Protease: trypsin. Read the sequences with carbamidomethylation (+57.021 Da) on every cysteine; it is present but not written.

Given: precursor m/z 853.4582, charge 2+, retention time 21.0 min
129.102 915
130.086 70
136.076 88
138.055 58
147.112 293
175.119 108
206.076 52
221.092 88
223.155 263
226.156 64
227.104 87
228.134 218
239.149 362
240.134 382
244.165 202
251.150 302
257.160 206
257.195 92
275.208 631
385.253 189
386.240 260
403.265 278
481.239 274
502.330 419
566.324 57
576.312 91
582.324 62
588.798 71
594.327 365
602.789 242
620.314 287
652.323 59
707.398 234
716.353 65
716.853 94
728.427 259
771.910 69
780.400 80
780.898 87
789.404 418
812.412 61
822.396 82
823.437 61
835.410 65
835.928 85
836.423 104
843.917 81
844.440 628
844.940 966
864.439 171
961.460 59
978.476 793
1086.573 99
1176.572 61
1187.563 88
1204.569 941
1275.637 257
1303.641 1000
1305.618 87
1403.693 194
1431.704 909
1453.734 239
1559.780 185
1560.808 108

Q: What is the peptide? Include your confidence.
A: {"YGATARPFNPEVQKK": "99%"}

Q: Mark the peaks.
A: y1 at 147.112, y2 at 275.208, y3 at 403.265, y4 at 502.330, y6 at 728.427, b2 at 221.092, b6 at 620.314, b8 at 864.439, b9 at 978.476, b11 at 1204.569, b11 2+ at 602.789, b12 at 1303.641, b12 2+ at 652.323, b13 at 1431.704, b13 2+ at 716.353, b14 at 1559.780, b14 2+ at 780.400, y1-H2O at 129.102, y1-NH3 at 130.086, y2-H2O at 257.195, y3-H2O at 385.253, y3-NH3 at 386.240, b9-NH3 at 961.460, a11 at 1176.572, a12 at 1275.637, precursor-H2O 2+ at 844.440, precursor-NH3 2+ at 844.940, internal PE at 227.104, internal VQ at 228.134, internal QK at 257.160, internal PEVQK at 582.324, imm(Y) at 136.076, b13 2+ isotope at 716.853, b14 2+ isotope at 780.898

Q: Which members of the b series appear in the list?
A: b2, b6, b8, b9, b11, b12, b13 and b14.

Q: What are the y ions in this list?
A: y1, y2, y3, y4 and y6.